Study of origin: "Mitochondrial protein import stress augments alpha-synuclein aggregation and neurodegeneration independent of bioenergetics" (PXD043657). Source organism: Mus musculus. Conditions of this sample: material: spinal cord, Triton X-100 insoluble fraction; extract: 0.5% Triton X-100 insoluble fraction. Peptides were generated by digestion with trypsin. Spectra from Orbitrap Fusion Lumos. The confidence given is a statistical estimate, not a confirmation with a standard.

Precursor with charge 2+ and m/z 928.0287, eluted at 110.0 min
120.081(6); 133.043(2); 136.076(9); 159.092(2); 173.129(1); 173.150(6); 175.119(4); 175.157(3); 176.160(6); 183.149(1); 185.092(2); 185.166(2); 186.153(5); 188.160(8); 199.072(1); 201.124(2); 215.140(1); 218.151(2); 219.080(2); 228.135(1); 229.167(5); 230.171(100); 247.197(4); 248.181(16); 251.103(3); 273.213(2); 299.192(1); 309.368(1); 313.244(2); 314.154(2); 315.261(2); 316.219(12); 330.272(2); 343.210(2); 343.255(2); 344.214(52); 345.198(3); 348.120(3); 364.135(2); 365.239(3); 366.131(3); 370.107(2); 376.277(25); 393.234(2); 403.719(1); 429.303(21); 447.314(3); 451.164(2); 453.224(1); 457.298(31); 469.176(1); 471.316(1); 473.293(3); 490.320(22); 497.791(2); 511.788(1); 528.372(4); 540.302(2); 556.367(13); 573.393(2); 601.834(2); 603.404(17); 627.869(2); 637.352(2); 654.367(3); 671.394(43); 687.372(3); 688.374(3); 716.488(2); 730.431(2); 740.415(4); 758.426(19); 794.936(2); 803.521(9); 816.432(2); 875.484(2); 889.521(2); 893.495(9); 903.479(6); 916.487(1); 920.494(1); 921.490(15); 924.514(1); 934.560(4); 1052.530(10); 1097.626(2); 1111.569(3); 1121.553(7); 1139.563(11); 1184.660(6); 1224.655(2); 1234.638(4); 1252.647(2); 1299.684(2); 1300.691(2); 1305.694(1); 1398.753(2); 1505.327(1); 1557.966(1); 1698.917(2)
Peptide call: [+229.1629]-NLVDSYMSIINK[+229.1629] - firm
Monoisotopic mass: 1854.0327 Da
Error: +5.5 ppm
Bonds covered: 11 of 11
Stretches of unproven order: none
Explained peaks: 376.277 -> y1, 490.320 -> y2, 603.404 -> y3, 716.488 -> y4, 803.521 -> y5, 934.560 -> y6, 1097.626 -> y7, 1184.660 -> y8, 1299.684 -> y9, 1398.753 -> y10, 344.214 -> b1, 457.298 -> b2, 556.367 -> b3, 671.394 -> b4, 758.426 -> b5, 921.490 -> b6, 1052.530 -> b7, 1139.563 -> b8, 1252.647 -> b9, 473.293 -> y2-17, 654.367 -> b4-17, 740.415 -> b5-18, 903.479 -> b6-18, 1121.553 -> b8-18, 1234.638 -> b9-18, 316.219 -> a1, 429.303 -> a2, 528.372 -> a3, 730.431 -> a5, 893.495 -> a6, 1111.569 -> a8, 1224.655 -> a9, 173.129 -> internal SI-28, 201.124 -> internal SI, 219.080 -> internal MS, 228.135 -> internal IN, 251.103 -> internal SY, 348.120 -> internal DSY-18, 366.131 -> internal DSY, 469.176 -> internal SYMS, 136.076 -> imm. Y, 230.171 -> intact tag, 1300.691 -> y9 isotope